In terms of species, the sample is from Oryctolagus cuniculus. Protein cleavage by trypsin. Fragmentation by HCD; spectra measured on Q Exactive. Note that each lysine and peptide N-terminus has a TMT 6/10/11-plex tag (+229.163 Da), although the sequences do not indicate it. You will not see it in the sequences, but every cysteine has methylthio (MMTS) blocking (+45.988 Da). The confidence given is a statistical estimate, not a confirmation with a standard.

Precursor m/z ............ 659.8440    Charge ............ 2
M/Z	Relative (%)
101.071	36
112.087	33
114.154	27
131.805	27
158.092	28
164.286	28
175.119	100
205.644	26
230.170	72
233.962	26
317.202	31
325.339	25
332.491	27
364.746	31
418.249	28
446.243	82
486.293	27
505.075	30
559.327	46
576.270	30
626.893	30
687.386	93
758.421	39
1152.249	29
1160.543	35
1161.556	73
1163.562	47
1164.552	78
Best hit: SEIQAEQER - 0.99
Monoisotopic mass: 1317.6727 Da
Precursor mass error: +0.5 ppm
Matched intensity: 50%
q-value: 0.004
Source protein: MICOS complex subunit MIC60 (IMMT, G1SYR9)
Protein positions: 458-466
Organism: Oryctolagus cuniculus
Order not fixed by the main ion series: E6-E8
What each peak is: 175.119 is y1, 687.386 is b4, 446.243 is b2, 230.170 is whole tag, 559.327 is b3, 758.421 is b5, 101.071 is Imm-Q, 112.087 is Imm-R-NH3, 317.202 is b1, 418.249 is a2, 158.092 is y1-NH3